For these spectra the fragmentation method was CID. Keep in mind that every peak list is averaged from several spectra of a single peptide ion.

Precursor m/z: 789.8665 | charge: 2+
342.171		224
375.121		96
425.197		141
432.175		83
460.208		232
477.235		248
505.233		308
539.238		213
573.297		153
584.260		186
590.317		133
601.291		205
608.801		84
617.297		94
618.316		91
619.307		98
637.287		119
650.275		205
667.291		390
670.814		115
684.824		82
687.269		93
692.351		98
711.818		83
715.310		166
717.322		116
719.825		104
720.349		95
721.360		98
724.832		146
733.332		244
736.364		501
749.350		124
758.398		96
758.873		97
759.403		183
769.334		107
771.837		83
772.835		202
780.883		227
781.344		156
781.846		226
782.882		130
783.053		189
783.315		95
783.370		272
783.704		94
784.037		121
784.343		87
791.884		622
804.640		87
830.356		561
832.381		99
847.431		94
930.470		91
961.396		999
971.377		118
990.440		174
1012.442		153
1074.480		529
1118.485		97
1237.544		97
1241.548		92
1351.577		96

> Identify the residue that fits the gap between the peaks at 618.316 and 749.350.
For a gap of 131.034, the match is methionine (M), with residue mass 131.040.

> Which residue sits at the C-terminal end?
Lysine (K)

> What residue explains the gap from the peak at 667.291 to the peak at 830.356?
A residue mass of 163.063, that of tyrosine (Y), matches the observed gap of 163.065.

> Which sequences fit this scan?
LNNYLMYQNDYK
Assignment confidence: confident

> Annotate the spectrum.
425.197 = y3 | 539.238 = y4 | 667.291 = y5 | 830.356 = y6 | 961.396 = y7 | 1074.480 = y8 | 1237.544 = y9 | 1351.577 = y10 | 342.171 = b3 | 505.233 = b4 | 618.316 = b5 | 749.350 = b6 | 650.275 = y5-NH3 | 601.291 = b5-NH3 | 477.235 = a4 | 590.317 = a5 | 721.360 = a6 | 781.344 = precursor-NH3(2+) | 781.846 = precursor-NH3(2+)+i